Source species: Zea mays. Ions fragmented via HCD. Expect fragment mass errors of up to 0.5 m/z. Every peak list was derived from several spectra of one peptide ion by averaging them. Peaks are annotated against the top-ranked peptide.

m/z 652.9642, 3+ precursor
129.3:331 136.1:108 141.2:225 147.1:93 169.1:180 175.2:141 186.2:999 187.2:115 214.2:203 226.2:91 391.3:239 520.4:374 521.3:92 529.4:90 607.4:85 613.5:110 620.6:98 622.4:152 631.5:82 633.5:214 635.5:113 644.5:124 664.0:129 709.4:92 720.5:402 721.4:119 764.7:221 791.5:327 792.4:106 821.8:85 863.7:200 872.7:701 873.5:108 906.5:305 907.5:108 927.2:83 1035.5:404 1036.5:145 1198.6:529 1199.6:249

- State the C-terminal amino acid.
  Arginine (R)

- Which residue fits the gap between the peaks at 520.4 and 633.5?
  The step is 113.1; leucine or isoleucine (L/I) has residue mass 113.1 and matches it.

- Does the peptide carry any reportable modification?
  No modification to report.

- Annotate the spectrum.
  175.2: y1 +R, 391.3: y3 +SE, 520.4: y4 +E, 633.5: y5 +I, 720.5: y6 +S, 791.5: y7 +A, 906.5: y8 +D, 1035.5: y9 +E, 1198.6: y10 +Y, 664.0: y11^2 +K, 764.7: y13^2 +SN, 821.8: y14^2 +D, 872.7: y15^2 +T, 214.2: b2 +NV, 631.5: b6, 186.2: a2, 136.1: immonium Y, 521.3: y4 isotope, 721.4: y6 isotope, 792.4: y7 isotope, 907.5: y8 isotope, 1036.5: y9 isotope, 1199.6: y10 isotope

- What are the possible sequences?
  NVTDSNKYEDASIESER
ID confidence: 99%

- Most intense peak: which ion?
  The ion observed at m/z 186.2 is a2. It represents the first 2 residues (NV), charge 1+, minus CO.

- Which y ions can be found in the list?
  y1, y3, y4, y5, y6, y7, y8, y9, y10, y11, y13, y14 and y15.

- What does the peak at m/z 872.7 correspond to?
  m/z 872.7 is y15^2: the last 15 residues (TDSNKYEDASIESER), charge 2+.